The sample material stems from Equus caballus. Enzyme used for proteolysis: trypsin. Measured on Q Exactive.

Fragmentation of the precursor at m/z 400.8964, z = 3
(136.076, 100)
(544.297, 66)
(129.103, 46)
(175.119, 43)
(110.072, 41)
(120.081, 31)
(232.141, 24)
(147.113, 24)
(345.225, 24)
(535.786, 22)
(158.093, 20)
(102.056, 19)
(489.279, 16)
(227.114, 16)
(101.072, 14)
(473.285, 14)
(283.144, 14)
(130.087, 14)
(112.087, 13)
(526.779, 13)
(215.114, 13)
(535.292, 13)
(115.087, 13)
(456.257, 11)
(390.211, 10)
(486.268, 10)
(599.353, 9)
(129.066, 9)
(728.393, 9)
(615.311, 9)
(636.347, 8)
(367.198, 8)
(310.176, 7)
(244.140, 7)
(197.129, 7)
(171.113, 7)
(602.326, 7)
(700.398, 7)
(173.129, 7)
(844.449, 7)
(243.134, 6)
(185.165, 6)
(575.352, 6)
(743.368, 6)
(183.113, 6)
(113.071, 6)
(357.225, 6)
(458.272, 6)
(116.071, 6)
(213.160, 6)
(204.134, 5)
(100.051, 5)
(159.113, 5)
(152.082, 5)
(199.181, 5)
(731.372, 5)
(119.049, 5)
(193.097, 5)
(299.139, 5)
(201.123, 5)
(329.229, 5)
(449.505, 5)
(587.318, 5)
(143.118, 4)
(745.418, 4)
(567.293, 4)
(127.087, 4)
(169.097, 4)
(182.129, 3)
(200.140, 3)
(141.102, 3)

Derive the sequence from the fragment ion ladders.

Precursor record: m/z 400.8964 | charge 3+ | neutral mass 1199.667 Da.

From the C-terminus, the y series, with water plus one proton (19.018) as its origin:
y1 175.119: +156.101 = R
y2 232.141: +57.022 = G
y3 345.225: +113.084 = L/I
y4 473.285: +128.060 = Q
y5 602.326: +129.041 = E
y6 731.372: +129.046 = E
y7 844.449: +113.077 = L/I
Intact peptide (MH+) less the final y ion: 356.23 = a gap (residues unknown)

Here is the b series, read from the N-terminus and starting from a proton (1.007):
b2 201.123: +200.116 = a gap consistent with L/I + S, or T + V
b3 357.225: +156.102 = R
b5 599.353: +242.128 = a gap consistent with E + L/I, or K + N
b6 728.393: +129.040 = E

These steps get as far as {200.116}RLEEQLGR, leaving the gaps open. L is written for L/I.

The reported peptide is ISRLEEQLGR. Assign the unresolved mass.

200.116 Da is IS, whose residues add up to 200.116.
Peptide mass: 1199.662 Da (calculated).

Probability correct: 0.99
Ions assigned:
  544.297 y9++
  175.119 y1
  232.141 y2
  345.225 y3
  535.786 y9-NH3++
  158.093 y1-NH3
  102.056 Imm-E
  101.072 Imm-Q
  473.285 y4
  112.087 Imm-R-NH3
  215.114 y2-NH3
  535.292 y9-H2O++
  456.257 y4-NH3
  486.268 int(SRLE)
  599.353 b5
  728.393 b6
  602.326 y5
  700.398 a6
  173.129 a2
  844.449 y7
  183.113 b2-H2O
  357.225 b3
  731.372 y6
  201.123 b2
  329.229 a3